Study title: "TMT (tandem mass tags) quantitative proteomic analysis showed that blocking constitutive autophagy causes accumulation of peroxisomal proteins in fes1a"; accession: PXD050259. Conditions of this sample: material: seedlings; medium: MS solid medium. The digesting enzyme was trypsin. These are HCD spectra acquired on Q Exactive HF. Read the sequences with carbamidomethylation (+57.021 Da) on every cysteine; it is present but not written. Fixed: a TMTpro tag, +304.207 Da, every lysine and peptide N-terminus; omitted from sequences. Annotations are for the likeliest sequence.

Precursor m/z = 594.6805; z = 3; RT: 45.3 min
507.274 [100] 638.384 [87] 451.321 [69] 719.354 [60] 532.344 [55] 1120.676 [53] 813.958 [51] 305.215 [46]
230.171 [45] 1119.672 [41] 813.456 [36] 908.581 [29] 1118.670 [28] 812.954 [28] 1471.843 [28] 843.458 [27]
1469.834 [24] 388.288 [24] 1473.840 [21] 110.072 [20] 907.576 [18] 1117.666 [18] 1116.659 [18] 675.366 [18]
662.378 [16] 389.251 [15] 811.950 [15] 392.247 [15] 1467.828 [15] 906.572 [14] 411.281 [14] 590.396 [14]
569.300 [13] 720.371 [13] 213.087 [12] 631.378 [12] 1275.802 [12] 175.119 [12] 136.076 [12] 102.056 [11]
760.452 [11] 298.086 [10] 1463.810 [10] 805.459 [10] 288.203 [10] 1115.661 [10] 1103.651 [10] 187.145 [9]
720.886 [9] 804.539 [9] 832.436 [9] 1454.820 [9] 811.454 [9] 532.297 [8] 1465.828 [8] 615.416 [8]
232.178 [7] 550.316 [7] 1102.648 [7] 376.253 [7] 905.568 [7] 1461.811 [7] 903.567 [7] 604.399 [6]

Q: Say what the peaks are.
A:
102.056: immonium E
305.215: cleaved tag
392.247: b1
411.281: y4^2+
451.321: y1
507.274: b2
532.344: y6^2+
590.396: y2-NH3
638.384: y8^2+
719.354: b4
832.436: b5

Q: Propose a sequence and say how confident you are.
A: SDPDLETLRK
Certainty: near certain

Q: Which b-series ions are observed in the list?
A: b1, b2, b4 and b5.